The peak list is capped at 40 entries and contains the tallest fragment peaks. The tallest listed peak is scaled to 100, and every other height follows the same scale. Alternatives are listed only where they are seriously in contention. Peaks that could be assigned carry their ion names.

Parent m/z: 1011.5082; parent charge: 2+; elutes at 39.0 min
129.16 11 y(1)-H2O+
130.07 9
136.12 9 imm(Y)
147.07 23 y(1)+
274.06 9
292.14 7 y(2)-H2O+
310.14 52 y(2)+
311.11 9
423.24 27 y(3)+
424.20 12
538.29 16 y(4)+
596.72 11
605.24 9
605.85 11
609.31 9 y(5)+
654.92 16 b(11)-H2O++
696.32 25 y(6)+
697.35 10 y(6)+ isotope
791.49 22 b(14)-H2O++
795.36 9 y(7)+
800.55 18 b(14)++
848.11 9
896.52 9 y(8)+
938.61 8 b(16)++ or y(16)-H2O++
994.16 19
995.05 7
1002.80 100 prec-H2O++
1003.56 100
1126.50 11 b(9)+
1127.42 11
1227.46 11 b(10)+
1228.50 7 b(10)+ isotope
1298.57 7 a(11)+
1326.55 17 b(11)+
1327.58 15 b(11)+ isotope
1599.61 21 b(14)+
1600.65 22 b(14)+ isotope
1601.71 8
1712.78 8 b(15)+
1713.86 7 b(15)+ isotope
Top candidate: QWQERGNNLTVSADLYK, 99%
Chemical formula: C88H136N26O29 | Theoretical neutral mass: 2020.9967 Da | Precursor mass error: +2.6 ppm | Matched intensity: 69% | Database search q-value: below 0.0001 | Order not fixed by the main ion series: Q1-L9

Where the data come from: enzyme=trypsin. Spectra were acquired by HCD fragmentation; the instrument was Orbitrap Fusion. The fragment scans are low resolution (about ±0.5 m/z).